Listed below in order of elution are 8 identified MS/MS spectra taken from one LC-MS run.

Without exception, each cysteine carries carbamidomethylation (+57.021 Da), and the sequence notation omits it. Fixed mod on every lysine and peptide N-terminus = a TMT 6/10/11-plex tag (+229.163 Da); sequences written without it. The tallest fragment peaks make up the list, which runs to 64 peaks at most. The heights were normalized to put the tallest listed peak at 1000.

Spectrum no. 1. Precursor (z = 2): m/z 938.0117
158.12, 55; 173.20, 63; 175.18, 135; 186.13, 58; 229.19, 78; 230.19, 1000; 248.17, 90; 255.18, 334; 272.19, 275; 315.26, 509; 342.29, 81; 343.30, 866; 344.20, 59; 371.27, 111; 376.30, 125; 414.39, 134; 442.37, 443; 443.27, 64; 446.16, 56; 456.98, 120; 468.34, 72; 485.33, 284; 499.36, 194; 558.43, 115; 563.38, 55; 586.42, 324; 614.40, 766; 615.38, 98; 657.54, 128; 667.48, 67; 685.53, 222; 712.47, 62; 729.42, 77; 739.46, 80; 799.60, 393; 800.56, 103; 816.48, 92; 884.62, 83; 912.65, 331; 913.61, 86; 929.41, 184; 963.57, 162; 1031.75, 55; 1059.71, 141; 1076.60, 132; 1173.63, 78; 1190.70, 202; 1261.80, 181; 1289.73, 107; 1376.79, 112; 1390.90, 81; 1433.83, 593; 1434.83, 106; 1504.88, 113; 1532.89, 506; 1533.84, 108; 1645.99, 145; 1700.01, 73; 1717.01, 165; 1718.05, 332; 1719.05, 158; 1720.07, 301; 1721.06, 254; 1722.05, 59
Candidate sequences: {"LVGSVNLFSDENVPR": "high"}
Modified residues: only the fixed ones; Calculated monoisotopic mass: 1874.0101 Da; Precursor error: -0.7 ppm; Explained intensity: 73%; Bond coverage: 14 of 14; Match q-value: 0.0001
Interpreted peaks:
| m/z | ion |
|---|---|
| 343.30 | b1+ |
| 614.40 | y5+ |
| 1433.83 | y13+ |
| 315.26 | a1+ |
| 1532.89 | y14+ |
| 442.37 | b2+ |
| 799.60 | b6+ |
| 255.18 | y2-NH3+ |
| 912.65 | b7+ |
| 586.42 | b4+ |
| 485.33 | y4+ |
| 272.19 | y2+ |
| 685.53 | b5+ |
| 1190.70 | y10+ |
| 499.36 | b3+ |
| 929.41 | precursor-H2O++ |
| 1261.80 | b10+ |
| 963.57 | y8+ |
| 1059.71 | b8+ |
| 175.18 | y1+ |
| 414.39 | a2+ |
| 1076.60 | y9+ |
| 657.54 | a5+ |
| 558.43 | a4+ |
| 1504.88 | b12+ |
| 1376.79 | y12+ |
| 371.27 | y3+ |
| 1533.84 | y14+ isotope |
| 1289.73 | y11+ |
| 1434.83 | y13+ isotope |
| 800.56 | b6+ isotope |
| 615.38 | y5+ isotope |
| 816.48 | y7+ |
| 913.61 | b7+ isotope |
| 884.62 | a7+ |
| 1390.90 | b11+ |
| 1173.63 | y10-NH3+ |
| 729.42 | y6+ |
| 468.34 | y4-NH3+ |
| 667.48 | b5-H2O+ |
| 443.27 | b2+ isotope |
| 712.47 | y6-NH3+ |
| 1031.75 | a8+ |
| 158.12 | y1-NH3+ |

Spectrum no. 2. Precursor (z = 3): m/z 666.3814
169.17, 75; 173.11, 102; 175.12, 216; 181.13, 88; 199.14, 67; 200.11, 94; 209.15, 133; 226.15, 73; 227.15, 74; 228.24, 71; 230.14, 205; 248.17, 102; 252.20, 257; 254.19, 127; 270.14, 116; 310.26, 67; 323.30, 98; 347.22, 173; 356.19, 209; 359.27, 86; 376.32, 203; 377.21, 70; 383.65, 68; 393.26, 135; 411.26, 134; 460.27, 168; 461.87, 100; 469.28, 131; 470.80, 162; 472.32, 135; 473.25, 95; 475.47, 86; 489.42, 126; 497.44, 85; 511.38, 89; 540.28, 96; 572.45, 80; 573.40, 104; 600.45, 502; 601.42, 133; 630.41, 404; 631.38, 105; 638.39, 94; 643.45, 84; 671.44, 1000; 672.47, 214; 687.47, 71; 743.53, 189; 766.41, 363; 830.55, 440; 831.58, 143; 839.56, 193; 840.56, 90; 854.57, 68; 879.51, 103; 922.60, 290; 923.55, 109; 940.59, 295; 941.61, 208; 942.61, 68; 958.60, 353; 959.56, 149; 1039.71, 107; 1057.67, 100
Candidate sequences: {"ELQAPATVQSLGLLGDR": "high"}
Modified residues: only the fixed ones; Calculated monoisotopic mass: 1996.1156 Da; Precursor error: +3.4 ppm; Explained intensity: 61%; Bond coverage: 15 of 16; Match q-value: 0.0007
Interpreted peaks:
| m/z | ion |
|---|---|
| 671.44 | b4+ |
| 600.45 | b3+ |
| 830.55 | y8+ |
| 630.41 | y6+ |
| 958.60 | y9+ |
| 940.59 | b7+ |
| 922.60 | b7-H2O+ |
| 175.12 | y1+ |
| 672.47 | b4+ isotope |
| 941.61 | b7+ isotope |
| 839.56 | b6+ |
| 743.53 | y7+ |
| 347.22 | y3+ |
| 460.27 | y4+ |
| 470.80 | y9-H2O++ or b7++ |
| 959.56 | y9+ isotope |
| 831.58 | y8+ isotope |
| 472.32 | b2+ |
| 601.42 | b3+ isotope |
| 1039.71 | b8+ |
| 631.38 | y6+ isotope |
| 573.40 | y5+ |
| 1057.67 | y10+ |
| 840.56 | b6+ isotope |
| 511.38 | b8-H2O++ |
| 359.27 | b1+ |
| 643.45 | a4+ |
| 572.45 | a3+ |
| 854.57 | b15++ |

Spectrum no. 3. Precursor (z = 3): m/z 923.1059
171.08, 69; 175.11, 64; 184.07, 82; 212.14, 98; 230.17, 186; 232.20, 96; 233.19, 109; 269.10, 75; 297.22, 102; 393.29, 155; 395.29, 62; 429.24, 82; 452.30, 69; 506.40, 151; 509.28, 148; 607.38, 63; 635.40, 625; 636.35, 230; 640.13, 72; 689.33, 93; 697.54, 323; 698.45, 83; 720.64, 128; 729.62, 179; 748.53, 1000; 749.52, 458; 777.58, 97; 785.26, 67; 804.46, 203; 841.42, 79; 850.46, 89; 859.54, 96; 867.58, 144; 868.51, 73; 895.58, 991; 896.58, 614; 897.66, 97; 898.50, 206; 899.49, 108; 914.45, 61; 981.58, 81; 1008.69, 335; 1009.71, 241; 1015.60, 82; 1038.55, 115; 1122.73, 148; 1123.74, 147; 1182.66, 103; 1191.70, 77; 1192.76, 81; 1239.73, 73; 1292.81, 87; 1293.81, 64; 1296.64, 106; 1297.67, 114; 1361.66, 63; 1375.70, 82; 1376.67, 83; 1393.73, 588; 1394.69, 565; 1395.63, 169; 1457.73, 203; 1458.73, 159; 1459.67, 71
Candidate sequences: {"YIELFLNSTPGGGSGM[Oxidation]GGSGMGGYGR": "high"}
Modified residues: oxidation on M16; Calculated monoisotopic mass: 2766.2944 Da; Precursor error: +0.5 ppm; Explained intensity: 62%; Bond coverage: 16 of 25; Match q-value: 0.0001
Interpreted peaks:
| m/z | ion |
|---|---|
| 748.53 | b4+ |
| 895.58 | b5+ |
| 635.40 | b3+ |
| 896.58 | b5+ isotope |
| 749.52 | b4+ isotope |
| 1008.69 | b6+ |
| 697.54 | y7+ |
| 1009.71 | b6+ isotope |
| 636.35 | b3+ isotope |
| 898.50 | y10+ |
| 1457.73 | y17+ |
| 729.62 | y17++ |
| 1458.73 | y17+ isotope |
| 393.29 | b1+ |
| 506.40 | b2+ |
| 509.28 | y5+ |
| 1122.73 | b7+ |
| 867.58 | a5+ |
| 899.49 | y10+ isotope |
| 232.20 | y2+ |
| 1292.81 | b9-H2O+ |
| 698.45 | y7+ isotope |
| 1192.76 | b8-NH3+ |
| 841.42 | y9+ |
| 1191.70 | b8-H2O+ |
| 452.30 | y4+ |
| 175.11 | y1+ |
| 607.38 | a3+ |
| 395.29 | y3+ |

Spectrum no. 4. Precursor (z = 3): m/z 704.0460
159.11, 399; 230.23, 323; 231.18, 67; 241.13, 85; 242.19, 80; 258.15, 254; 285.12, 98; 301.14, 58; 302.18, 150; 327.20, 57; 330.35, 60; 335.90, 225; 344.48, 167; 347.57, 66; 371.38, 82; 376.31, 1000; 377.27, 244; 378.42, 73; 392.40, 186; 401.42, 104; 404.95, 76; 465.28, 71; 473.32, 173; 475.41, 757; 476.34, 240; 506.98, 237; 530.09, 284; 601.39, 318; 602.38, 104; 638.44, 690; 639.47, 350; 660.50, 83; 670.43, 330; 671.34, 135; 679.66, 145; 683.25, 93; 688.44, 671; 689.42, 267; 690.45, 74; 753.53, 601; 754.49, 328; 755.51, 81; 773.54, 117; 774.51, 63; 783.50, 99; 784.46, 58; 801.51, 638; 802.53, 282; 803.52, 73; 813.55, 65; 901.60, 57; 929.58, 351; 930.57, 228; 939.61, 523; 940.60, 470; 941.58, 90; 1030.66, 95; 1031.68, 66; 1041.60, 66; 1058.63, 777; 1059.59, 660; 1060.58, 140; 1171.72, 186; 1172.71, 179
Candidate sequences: {"NEQSLQEIWDYVK": "high"}
Modified residues: only the fixed ones; Calculated monoisotopic mass: 2109.1148 Da; Precursor error: +0.6 ppm; Explained intensity: 73%; Bond coverage: 11 of 12; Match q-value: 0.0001
Interpreted peaks:
| m/z | ion |
|---|---|
| 376.31 | y1+ |
| 1058.63 | b7+ |
| 475.41 | y2+ |
| 638.44 | y3+ |
| 688.44 | b4+ |
| 1059.59 | b7+ isotope |
| 801.51 | b5+ |
| 753.53 | y4+ |
| 939.61 | y5+ |
| 159.11 | imm. W |
| 929.58 | b6+ |
| 639.47 | y3+ isotope |
| 670.43 | b4-H2O+ or b9-H2O++ |
| 754.49 | y4+ isotope |
| 601.39 | b3+ |
| 530.09 | b7++ |
| 802.53 | b5+ isotope |
| 689.42 | b4+ isotope |
| 377.27 | y1+ isotope |
| 476.34 | y2+ isotope |
| 930.57 | b6+ isotope |
| 1171.72 | b8+ |
| 473.32 | b2+ |
| 679.66 | b9++ |
| 773.54 | a5+ |
| 401.42 | b5++ |
| 602.38 | b3+ isotope |
| 783.50 | b5-H2O+ |
| 465.28 | b6++ |
| 1041.60 | b7-NH3+ |
| 901.60 | a6+ |

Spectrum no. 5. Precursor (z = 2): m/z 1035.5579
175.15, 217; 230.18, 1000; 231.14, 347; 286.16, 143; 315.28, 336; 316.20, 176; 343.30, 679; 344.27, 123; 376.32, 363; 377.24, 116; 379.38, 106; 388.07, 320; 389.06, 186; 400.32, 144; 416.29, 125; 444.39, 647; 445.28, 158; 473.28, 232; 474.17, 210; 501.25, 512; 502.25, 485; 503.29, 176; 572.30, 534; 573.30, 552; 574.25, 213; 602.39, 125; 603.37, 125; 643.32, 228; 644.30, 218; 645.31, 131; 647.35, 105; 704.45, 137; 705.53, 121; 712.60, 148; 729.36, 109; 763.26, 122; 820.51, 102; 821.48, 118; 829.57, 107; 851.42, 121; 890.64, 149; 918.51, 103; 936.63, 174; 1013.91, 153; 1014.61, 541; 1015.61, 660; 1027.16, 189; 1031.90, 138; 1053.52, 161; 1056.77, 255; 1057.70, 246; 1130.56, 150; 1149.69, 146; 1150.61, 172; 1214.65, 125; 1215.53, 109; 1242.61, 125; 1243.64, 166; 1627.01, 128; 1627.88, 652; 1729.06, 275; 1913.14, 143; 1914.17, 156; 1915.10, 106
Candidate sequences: {"LTPTSVLDYFGTGSVQR": "high"}
Modified residues: only the fixed ones; Calculated monoisotopic mass: 2069.0996 Da; Precursor error: +0.8 ppm; Explained intensity: 25%; Bond coverage: 9 of 16; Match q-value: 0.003
Interpreted peaks:
| m/z | ion |
|---|---|
| 343.30 | b1+ |
| 444.39 | b2+ |
| 1014.61 | y9+ |
| 315.28 | a1+ |
| 1056.77 | b8+ |
| 175.15 | y1+ |
| 445.28 | b2+ isotope |
| 286.16 | y2-NH3+ |
| 704.45 | y7+ |
| 1627.01 | y15+ |
| 416.29 | a2+ |
| 1242.61 | y11+ |
| 851.42 | y8+ |
| 729.36 | b5+ |
| 647.35 | y6+ |

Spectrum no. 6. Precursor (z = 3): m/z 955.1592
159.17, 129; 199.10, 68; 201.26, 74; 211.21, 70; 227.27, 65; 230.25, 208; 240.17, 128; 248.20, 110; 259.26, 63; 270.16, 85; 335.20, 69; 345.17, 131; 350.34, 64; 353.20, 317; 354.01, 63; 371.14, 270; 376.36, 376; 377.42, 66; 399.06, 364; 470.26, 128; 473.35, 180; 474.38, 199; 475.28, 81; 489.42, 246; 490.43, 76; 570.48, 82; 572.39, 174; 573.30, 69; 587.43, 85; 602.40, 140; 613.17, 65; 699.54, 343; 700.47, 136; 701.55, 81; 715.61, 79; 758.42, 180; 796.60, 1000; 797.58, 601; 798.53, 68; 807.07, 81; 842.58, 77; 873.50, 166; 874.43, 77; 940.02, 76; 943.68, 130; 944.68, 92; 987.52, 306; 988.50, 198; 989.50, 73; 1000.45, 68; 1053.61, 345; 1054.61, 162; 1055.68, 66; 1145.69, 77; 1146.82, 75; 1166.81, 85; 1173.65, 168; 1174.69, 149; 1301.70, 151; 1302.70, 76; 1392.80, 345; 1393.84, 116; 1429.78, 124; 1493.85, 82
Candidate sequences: {"DQVGEDNWQQFSEQFPPLLK": "high"}
Modified residues: only the fixed ones; Calculated monoisotopic mass: 2862.4594 Da; Precursor error: -1.3 ppm; Explained intensity: 64%; Bond coverage: 15 of 19; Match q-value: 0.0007
Interpreted peaks:
| m/z | ion |
|---|---|
| 796.60 | y5+ |
| 797.58 | y5+ isotope |
| 376.36 | y1+ |
| 399.06 | y5++ |
| 1053.61 | y15++ |
| 699.54 | y4+ |
| 987.52 | b7+ |
| 489.42 | y2+ |
| 988.50 | b7+ isotope |
| 473.35 | b2+ |
| 758.42 | b5+ |
| 572.39 | b3+ |
| 1173.65 | b8+ |
| 873.50 | b6+ |
| 1301.70 | b9+ |
| 1174.69 | b8+ isotope |
| 602.40 | y3+ |
| 700.47 | y4+ isotope |
| 345.17 | b1+ |
| 943.68 | y6+ |
| 159.17 | imm. W |
| 1429.78 | b10+ |
| 944.68 | y6+ isotope |
| 587.43 | b8++ |
| 715.61 | b10++ |
| 874.43 | b6+ isotope |
| 1145.69 | a8+ |
| 490.43 | y2+ isotope |
| 1302.70 | b9+ isotope |
| 573.30 | b3+ isotope |
| 377.42 | y1+ isotope |
| 350.34 | y4++ |

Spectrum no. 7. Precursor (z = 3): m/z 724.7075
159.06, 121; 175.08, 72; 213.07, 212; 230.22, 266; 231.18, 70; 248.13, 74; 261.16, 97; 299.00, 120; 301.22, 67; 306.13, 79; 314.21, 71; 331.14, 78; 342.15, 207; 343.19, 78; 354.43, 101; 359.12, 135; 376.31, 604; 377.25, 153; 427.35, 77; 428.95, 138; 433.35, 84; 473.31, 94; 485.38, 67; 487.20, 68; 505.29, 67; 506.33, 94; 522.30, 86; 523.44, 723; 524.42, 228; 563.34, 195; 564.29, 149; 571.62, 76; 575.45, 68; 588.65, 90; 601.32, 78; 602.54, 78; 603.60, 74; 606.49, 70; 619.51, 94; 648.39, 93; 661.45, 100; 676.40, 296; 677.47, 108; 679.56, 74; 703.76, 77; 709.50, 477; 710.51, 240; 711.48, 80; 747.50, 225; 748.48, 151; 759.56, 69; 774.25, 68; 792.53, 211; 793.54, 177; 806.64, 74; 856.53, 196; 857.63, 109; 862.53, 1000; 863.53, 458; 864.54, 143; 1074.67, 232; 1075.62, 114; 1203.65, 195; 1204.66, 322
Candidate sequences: {"EFGIADPDEIM[Oxidation]WFK": "high"}
Modified residues: oxidation on M11; Calculated monoisotopic mass: 2171.1015 Da; Precursor error: -0.4 ppm; Explained intensity: 56%; Bond coverage: 11 of 13; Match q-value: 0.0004
Interpreted peaks:
| m/z | ion |
|---|---|
| 862.53 | b6+ |
| 523.44 | y2+ |
| 376.31 | y1+ |
| 709.50 | y3+ |
| 863.53 | b6+ isotope |
| 676.40 | b4+ |
| 710.51 | y3+ isotope |
| 1074.67 | b8+ |
| 524.42 | y2+ isotope |
| 747.50 | b5+ |
| 856.53 | y4+ |
| 1203.65 | b9+ |
| 563.34 | b3+ |
| 377.25 | y1+ isotope |
| 428.95 | y4++ |
| 159.06 | imm. W |
| 1075.62 | b8+ isotope |
| 857.63 | y4+ isotope |
| 677.47 | b4+ isotope |
| 506.33 | b2+ |
| 485.38 | y5++ |

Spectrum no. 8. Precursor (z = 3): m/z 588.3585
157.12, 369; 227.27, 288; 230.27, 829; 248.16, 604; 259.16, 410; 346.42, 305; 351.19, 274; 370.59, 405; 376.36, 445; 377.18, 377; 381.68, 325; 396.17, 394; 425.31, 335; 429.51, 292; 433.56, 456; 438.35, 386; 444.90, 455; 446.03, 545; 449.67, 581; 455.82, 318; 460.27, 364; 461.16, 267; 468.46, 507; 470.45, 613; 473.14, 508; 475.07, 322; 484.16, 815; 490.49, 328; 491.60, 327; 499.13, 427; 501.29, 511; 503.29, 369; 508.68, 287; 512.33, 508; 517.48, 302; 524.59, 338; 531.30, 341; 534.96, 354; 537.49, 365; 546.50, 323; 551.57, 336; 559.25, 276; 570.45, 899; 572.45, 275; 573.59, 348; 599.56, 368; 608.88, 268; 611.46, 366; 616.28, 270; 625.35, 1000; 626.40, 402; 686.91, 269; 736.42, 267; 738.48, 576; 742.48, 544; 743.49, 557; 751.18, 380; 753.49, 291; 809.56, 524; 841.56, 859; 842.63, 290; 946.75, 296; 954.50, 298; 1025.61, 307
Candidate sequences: {"GPQLLALVEEVLPR": "high"}
Modified residues: only the fixed ones; Calculated monoisotopic mass: 1762.0556 Da; Precursor error: -1.1 ppm; Explained intensity: 21%; Bond coverage: 6 of 13; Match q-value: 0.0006
Interpreted peaks:
| m/z | ion |
|---|---|
| 625.35 | b4+ |
| 841.56 | y7+ |
| 738.48 | b5+ |
| 742.48 | y6+ |
| 809.56 | b6+ |
| 512.33 | b3+ |
| 259.16 | a1+ |
| 157.12 | y1-H2O+ |
| 1025.61 | y9+ |
| 954.50 | y8+ |
| 842.63 | y7+ isotope |

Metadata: Sample origin: Homo sapiens. The digestion used trypsin. The fragmentation method was HCD, and the measurements were made on Orbitrap Fusion. Fragment masses are of low resolution, good to about 0.5 m/z.